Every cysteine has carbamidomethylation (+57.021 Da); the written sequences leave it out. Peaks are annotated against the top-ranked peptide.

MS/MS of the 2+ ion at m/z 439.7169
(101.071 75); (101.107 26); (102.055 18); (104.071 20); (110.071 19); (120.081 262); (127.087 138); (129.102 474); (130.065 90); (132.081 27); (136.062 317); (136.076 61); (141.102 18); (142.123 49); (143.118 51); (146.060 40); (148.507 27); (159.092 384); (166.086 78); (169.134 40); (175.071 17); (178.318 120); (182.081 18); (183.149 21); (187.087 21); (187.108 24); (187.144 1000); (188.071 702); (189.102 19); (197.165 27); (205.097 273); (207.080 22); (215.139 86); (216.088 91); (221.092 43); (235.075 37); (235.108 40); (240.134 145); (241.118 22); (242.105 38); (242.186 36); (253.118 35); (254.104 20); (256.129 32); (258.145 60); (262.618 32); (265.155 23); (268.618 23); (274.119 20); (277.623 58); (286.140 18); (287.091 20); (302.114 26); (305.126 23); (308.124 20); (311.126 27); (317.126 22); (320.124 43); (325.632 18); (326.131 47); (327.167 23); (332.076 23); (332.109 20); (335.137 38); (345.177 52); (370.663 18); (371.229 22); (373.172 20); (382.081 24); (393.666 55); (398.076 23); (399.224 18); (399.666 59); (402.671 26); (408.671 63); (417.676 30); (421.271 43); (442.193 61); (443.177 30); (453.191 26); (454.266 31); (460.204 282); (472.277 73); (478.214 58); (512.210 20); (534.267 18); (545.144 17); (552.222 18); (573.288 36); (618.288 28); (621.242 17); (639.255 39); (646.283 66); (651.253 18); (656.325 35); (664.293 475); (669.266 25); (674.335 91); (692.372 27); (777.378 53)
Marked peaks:
205.097 → y1+
320.124 → y2+
664.293 → y5+
777.378 → y6+
215.139 → b2+
472.277 → b4+
674.335 → b6+
187.087 → y1-H2O+
302.114 → y2-H2O+
646.283 → y5-H2O+
454.266 → b4-H2O+
656.325 → b6-H2O+
187.144 → a2+
327.167 → int(KES-H2O)
332.109 → int(ESD)
345.177 → int(KES)
371.229 → int(IKE)
460.204 → int(KESD)
101.107 → immonium K
102.055 → immonium E
159.092 → immonium W
Top candidate: TIKESDW
Reliability: 99%
Molecular formula: C39H59N9O14
Theoretical neutral mass: 877.4181 Da
Mass error: +1.3 ppm
Explained intensity: 40%
Cleavages seen: 5 of 6
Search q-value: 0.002
Order not shown by the fragments: K3-E4

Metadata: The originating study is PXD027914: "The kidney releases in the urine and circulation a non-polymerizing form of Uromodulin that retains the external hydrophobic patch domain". Species sampled: Homo sapiens. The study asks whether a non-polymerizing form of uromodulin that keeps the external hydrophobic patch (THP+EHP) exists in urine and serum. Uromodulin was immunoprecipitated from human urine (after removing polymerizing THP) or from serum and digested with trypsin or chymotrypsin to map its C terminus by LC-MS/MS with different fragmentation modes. Sample details: method: Orbitrap Fusion Lumos, chymotrypsin digest, EThcD. The digesting enzyme was chymotrypsin. Note that fragmentation was by HCD.